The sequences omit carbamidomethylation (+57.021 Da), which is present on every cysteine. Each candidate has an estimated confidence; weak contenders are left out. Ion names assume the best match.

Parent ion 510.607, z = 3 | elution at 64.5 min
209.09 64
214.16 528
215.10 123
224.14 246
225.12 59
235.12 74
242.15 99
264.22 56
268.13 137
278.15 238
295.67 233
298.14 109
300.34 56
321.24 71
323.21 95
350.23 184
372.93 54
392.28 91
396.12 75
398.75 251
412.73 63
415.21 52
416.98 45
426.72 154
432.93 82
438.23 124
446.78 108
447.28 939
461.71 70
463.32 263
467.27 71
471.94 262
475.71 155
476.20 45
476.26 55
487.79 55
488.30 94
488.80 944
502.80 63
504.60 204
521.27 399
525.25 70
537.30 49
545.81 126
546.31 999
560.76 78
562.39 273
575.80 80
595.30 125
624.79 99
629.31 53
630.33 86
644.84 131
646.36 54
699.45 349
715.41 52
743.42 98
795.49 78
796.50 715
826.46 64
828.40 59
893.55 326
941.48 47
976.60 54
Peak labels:
264.22 y2 +LK(+4)
321.24 y3 +G
392.28 y4 +A
463.32 y5 +A
562.39 y6 +V
699.45 y7 +H
350.23 y7^2
796.50 y8 +P
398.75 y8^2
893.55 y9 +P
447.28 y9^2
595.30 y11^2 +DT(ph)
644.84 y12^2 +V
242.15 b2 +QI
976.60 y10-H3PO4
488.80 y10-H3PO4^2
546.31 y11-H3PO4^2
224.14 b2-H2O
225.12 b2-NH3
323.21 b3-H2O
475.71 b8-H2O^2
476.20 b8-NH3^2
525.25 b9-H2O^2
560.76 b10-H2O^2
624.79 b12-H2O^2
214.16 a2
504.60 parent-H2O^3
215.10 int VD
235.12 int PH
396.12 int VDT(ph)
476.26 int PHVAA
Possible peptides:
1. QIVDT(ph)PPHVAAGLK(+4), 99%
Formula: C65H105[2H]4N18O22P
Theoretical neutral mass: 1528.7953 Da
Species: Homo sapiens

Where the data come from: Sample species: Homo sapiens. Experimental condition: strain: Jurkat (CD22BBz CAR clone) co-incubated with NALM6; material: cells; time: 15 min co-incubation; extract: phosphopeptides (TiO2 and Fe-NTA enrichment); fraction: high pH fraction 11. Proteins were digested with trypsin. The mass spectrometer used was Q Exactive HF-X, with HCD as the fragmentation method.